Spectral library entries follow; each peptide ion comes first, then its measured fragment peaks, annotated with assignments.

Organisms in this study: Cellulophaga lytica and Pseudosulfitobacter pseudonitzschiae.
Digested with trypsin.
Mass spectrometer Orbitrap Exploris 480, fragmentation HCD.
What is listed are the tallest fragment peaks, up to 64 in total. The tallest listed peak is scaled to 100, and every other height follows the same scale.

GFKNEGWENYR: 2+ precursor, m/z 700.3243
ion 120.081: 11 (immonium F)
ion 129.102: 100
ion 136.076: 77 (immonium Y)
ion 147.113: 11
ion 159.113: 12
ion 175.119: 6 (y1)
ion 177.102: 14 (a2)
ion 187.108: 14
ion 200.103: 8
ion 223.108: 9
ion 230.114: 6
ion 235.108: 19
ion 249.160: 14
ion 251.103: 10
ion 263.103: 10
ion 275.208: 17
ion 277.154: 6
ion 332.160: 46
ion 350.171: 20
ion 364.187: 6
ion 430.215: 6
ion 435.262: 6
ion 447.231: 14 (b4)
ion 452.224: 10 (y3)
ion 488.214: 7
ion 519.277: 8
ion 525.282: 9
ion 568.807: 7
ion 576.278: 8 (b5)
ion 581.268: 11 (y4)
ion 589.766: 9 (y9-NH3^2+)
ion 591.351: 6
ion 598.279: 40 (y9^2+)
ion 606.813: 17
ion 634.305: 7
ion 641.328: 5
ion 650.329: 19
ion 682.809: 8
ion 690.858: 9
ion 691.345: 9
ion 691.812: 27 (parent-NH3^2+)
ion 721.337: 28
ion 722.341: 31
ion 767.345: 11 (y5)
ion 795.437: 27
ion 824.369: 48 (y6)
ion 834.422: 22
ion 835.424: 36
ion 886.943: 5
ion 918.462: 7
ion 918.937: 13
ion 935.469: 49
ion 936.471: 95
ion 950.949: 7
ion 951.529: 22
ion 953.410: 36 (y7)
ion 1048.557: 15
ion 1049.559: 42
ion 1050.545: 13
ion 1067.455: 84 (y8)
ion 1136.608: 7
ion 1195.559: 10 (y9)
ion 1212.618: 23
ion 1299.653: 13
Estimated probability: 0.99

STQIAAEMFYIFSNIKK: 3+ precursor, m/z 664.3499
ion 101.071: 58 (immonium Q)
ion 102.055: 9 (immonium E)
ion 104.053: 15 (immonium M)
ion 116.070: 34
ion 120.081: 55 (immonium F)
ion 129.066: 9
ion 129.103: 20 (y1-H2O)
ion 136.076: 44 (immonium Y)
ion 143.081: 39 (int AA)
ion 147.113: 13 (y1)
ion 157.134: 8 (int IA-CO)
ion 161.092: 34 (a2)
ion 171.077: 37 (b2-H2O)
ion 185.129: 15 (int IA)
ion 189.087: 32 (b2)
ion 197.128: 13
ion 201.088: 18 (int AE)
ion 214.155: 23 (int QI-CO)
ion 230.114: 14 (int TQ)
ion 242.150: 11 (int QI)
ion 249.160: 10
ion 272.123: 31 (int AAE)
ion 275.208: 18 (y2)
ion 296.163: 15
ion 299.135: 52 (b3-H2O)
ion 317.145: 27 (b3)
ion 332.128: 12 (int AEM)
ion 385.211: 11 (int IAAE)
ion 388.294: 9 (y3)
ion 403.167: 13 (int AAEM)
ion 430.229: 9 (b4)
ion 462.238: 14 (int IFSN)
ion 496.242: 15
ion 502.336: 15 (y4)
ion 506.796: 10 (y8^2+)
ion 550.238: 10
ion 589.368: 37 (y5)
ion 590.362: 8
ion 595.985: 16
ion 626.308: 9
ion 645.853: 19 (y10^2+)
ion 659.325: 8
ion 701.368: 9 (y11-H2O^2+)
ion 710.372: 24 (y11^2+)
ion 736.437: 100 (y6)
ion 745.890: 21 (y12^2+)
ion 746.394: 23 (y12^2+ isotope)
ion 781.407: 38 (y13^2+)
ion 821.410: 11
ion 826.382: 8
ion 837.960: 11 (y14^2+)
ion 838.460: 20 (y14^2+ isotope)
ion 849.521: 77 (y7)
ion 892.965: 15 (y15-H2O^2+)
ion 893.482: 17 (y15-NH3^2+)
ion 1012.581: 81 (y8)
ion 1159.656: 55 (y9)
ion 1290.676: 32 (y10)
ion 1291.701: 24
ion 1419.738: 13 (y11)
ion 1420.760: 12
ion 1490.788: 8 (y12)
ion 1561.824: 9 (y13)
ion 1562.826: 13 (y13 isotope)
Estimated probability: 0.99

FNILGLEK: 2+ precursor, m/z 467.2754
ion 102.055: 2 (immonium E)
ion 109.028: 2
ion 120.081: 100 (immonium F)
ion 129.102: 7 (y1-H2O)
ion 130.086: 3 (y1-NH3)
ion 133.086: 2
ion 143.118: 2 (int LG-CO)
ion 147.113: 10 (y1)
ion 151.097: 2
ion 153.054: 1
ion 165.102: 3
ion 171.113: 4 (int LG)
ion 175.086: 3
ion 177.113: 1
ion 195.123: 2
ion 199.181: 1 (int IL-CO)
ion 200.139: 3 (int NI-CO)
ion 217.097: 16
ion 218.097: 1
ion 227.175: 2 (int IL)
ion 228.065: 1
ion 228.134: 3 (int NI)
ion 233.129: 2
ion 234.123: 8 (a2)
ion 239.149: 3
ion 240.134: 3
ion 243.134: 1 (int LE)
ion 244.165: 1
ion 245.092: 14 (b2-NH3)
ion 258.145: 10 (y2-H2O)
ion 262.119: 51 (b2)
ion 276.155: 14 (y2)
ion 283.176: 3
ion 284.199: 7 (int ILG)
ion 300.155: 3 (int GLE)
ion 330.181: 22
ion 341.216: 1 (int NIL)
ion 358.175: 3 (b3-NH3)
ion 369.286: 3
ion 375.203: 5 (b3)
ion 376.713: 2
ion 381.212: 2
ion 385.241: 2
ion 389.238: 7 (y3)
ion 391.197: 2
ion 398.241: 5 (int NILG)
ion 413.239: 7 (int LGLE)
ion 435.221: 3
ion 443.265: 9
ion 446.261: 59 (y4)
ion 458.759: 1 (parent-NH3^2+)
ion 479.249: 2
ion 511.322: 1
ion 526.324: 1
ion 541.332: 2 (y5-H2O)
ion 559.345: 51 (y5)
ion 672.429: 49 (y6)
ion 682.410: 3
ion 752.425: 1
ion 769.446: 11 (y7-NH3)
ion 769.610: 1
ion 786.287: 1
ion 786.473: 32 (y7)
ion 797.446: 2
Estimated probability: 0.99